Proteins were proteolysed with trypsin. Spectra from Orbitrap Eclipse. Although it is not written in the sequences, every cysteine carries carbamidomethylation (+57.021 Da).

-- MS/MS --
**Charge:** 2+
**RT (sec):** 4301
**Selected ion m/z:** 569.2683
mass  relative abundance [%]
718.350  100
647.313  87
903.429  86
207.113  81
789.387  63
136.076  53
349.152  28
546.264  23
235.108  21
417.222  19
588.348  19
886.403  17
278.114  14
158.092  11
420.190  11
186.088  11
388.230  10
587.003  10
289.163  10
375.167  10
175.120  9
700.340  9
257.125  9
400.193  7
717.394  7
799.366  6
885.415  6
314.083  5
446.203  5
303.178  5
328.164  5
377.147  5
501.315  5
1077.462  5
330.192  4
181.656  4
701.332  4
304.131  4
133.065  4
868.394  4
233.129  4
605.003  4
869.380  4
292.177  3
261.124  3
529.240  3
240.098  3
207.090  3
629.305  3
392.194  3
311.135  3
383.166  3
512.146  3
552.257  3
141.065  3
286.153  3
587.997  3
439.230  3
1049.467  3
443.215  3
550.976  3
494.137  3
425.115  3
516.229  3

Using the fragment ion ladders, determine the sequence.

Precursor: m/z 569.2683; charge: 2+; neutral mass: 1136.522 Da.

y fragments, read from the C-terminus, starting with one water and one proton (19.018):
y1 175.120: +156.102 = R
y2 303.178: +128.058 = Q
y3 417.222: +114.044 = N
y4 546.264: +129.042 = E
y5 647.313: +101.049 = T
y6 718.350: +71.037 = A
y7 789.387: +71.037 = A
y8 903.429: +114.042 = N
Intact peptide (MH+) less the final y ion: 234.10 = a mass that would fit A + Y, or F + S, or H + P

Stepping through the b ions from the N-terminus, beginning from a proton (1.007):
b2 235.108: +234.101 = a mass that would fit A + Y, or F + S, or H + P
b3 349.152: +114.044 = N
b4 420.190: +71.038 = A

Sequence with mass gaps: (234.101 Da)NAATENQR.

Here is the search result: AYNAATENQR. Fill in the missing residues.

234.101 = AY (calculated 234.100)
Its calculated mass is 1136.521 Da, and the precursor gives 1136.522.

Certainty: 99%
Peaks accounted for: [(136.076, "imm. Y"), (158.092, "y1-NH3"), (175.120, "y1"), (186.088, "int. NA"), (207.113, "a2"), (235.108, "b2"), (257.125, "int. NAA"), (278.114, "int. YN"), (286.153, "y2-NH3"), (303.178, "y2"), (349.152, "b3"), (392.194, "a4"), (400.193, "y3-NH3"), (417.222, "y3"), (420.190, "b4"), (443.215, "y8-H2O^2"), (529.240, "y4-NH3"), (546.264, "y4"), (629.305, "y5-H2O"), (647.313, "y5"), (700.340, "y6-H2O"), (718.350, "y6"), (789.387, "y7"), (885.415, "y8-H2O"), (886.403, "y8-NH3"), (903.429, "y8"), (1049.467, "y9-NH3")]